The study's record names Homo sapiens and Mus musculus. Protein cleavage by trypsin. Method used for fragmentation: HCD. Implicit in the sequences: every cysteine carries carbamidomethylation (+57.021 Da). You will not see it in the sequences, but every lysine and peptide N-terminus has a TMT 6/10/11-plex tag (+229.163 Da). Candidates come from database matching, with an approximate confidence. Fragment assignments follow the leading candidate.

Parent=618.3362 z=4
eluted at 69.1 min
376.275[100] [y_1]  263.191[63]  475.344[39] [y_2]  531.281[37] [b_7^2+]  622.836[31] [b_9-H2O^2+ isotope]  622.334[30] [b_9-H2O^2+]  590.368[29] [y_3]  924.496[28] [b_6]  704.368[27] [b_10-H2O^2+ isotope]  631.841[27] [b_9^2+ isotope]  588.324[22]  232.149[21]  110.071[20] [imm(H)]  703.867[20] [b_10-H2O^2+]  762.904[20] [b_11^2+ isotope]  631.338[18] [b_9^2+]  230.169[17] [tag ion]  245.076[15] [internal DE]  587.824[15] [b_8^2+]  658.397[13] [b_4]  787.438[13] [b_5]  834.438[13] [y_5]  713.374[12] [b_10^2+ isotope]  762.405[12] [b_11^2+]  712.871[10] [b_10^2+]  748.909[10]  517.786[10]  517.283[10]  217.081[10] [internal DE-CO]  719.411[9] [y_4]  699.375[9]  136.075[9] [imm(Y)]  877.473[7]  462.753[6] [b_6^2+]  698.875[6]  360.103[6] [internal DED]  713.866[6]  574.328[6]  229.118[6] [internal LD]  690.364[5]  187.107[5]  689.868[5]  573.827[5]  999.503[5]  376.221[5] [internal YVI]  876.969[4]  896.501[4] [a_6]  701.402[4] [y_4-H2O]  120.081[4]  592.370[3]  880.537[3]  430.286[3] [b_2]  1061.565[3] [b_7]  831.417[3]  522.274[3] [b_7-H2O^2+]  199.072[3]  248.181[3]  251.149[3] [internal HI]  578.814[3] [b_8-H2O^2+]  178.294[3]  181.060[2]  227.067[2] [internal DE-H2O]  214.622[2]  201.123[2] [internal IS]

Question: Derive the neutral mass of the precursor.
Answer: Subtract 1.00728 from the m/z and multiply the result by 4: 2469.316 Da.

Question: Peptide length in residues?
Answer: Its length is 17 residues.

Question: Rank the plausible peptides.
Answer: SLLDEHHISYVIDEDVK
Posterior probability: 0.99
Not ruled out: none

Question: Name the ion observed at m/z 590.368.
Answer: The peak at m/z 590.368 comes from y_3, that is, the last 3 residues (DVK), charge 1+.

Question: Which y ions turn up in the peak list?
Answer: y1, y2, y3, y4 and y5.

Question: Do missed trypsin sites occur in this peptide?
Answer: None present.